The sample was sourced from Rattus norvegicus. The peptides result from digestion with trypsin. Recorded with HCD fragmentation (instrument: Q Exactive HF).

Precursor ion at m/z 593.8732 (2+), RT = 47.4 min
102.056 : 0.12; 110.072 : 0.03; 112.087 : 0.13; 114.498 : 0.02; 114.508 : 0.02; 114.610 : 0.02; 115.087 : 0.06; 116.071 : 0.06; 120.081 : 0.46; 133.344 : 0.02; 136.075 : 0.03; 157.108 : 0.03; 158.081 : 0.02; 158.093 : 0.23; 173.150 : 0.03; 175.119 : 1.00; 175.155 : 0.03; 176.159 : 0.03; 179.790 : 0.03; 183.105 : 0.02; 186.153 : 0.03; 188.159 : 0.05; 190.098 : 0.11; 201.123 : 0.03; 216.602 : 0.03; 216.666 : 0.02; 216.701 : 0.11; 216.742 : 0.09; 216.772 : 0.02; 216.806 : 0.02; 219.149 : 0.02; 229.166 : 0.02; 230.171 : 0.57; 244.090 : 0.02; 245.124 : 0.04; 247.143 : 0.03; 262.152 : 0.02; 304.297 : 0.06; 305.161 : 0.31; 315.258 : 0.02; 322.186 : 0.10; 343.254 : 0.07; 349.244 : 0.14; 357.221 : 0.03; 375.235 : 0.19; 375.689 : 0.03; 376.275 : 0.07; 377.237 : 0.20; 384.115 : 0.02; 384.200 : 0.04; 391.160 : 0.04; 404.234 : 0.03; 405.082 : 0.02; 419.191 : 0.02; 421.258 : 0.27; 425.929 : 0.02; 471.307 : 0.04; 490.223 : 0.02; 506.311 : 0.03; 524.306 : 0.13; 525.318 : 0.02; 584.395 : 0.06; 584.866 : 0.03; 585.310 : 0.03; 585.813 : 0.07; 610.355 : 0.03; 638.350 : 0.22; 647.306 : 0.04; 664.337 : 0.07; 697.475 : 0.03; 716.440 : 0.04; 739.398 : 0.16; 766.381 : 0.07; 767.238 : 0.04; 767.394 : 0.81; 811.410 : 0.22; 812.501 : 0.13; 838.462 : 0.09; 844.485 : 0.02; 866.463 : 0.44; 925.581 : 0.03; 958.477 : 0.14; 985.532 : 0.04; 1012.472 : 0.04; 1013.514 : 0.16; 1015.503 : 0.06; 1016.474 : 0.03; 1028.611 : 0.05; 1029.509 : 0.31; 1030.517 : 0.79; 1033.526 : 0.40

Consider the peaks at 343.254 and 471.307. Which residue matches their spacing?
The gap equals 128.053 and corresponds to glutamine (Q), which has a residue mass of 128.059.

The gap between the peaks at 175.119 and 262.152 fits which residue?
The residue mass of serine (S) is 87.032, which matches the gap of 87.033.

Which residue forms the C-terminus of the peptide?
Arginine, R.

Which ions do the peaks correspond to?
mz,ion
175.12,y1
262.15,y2
375.24,y3
716.44,y6
844.49,y7
343.25,b1
471.31,b2
584.40,b3
697.48,b4
812.50,b5
925.58,b6
157.11,y1-H2O
158.09,y1-NH3
245.12,y2-NH3
357.22,y3-H2O
315.26,a1
584.87,parent-H2O++
112.09,Imm-R-NH3
230.17,tag ion

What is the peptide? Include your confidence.
[+229.1629]-LQLLDLSR
How sure: 99%

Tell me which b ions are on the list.
b1, b2, b3, b4, b5 and b6.

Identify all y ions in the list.
y1, y2, y3, y6 and y7.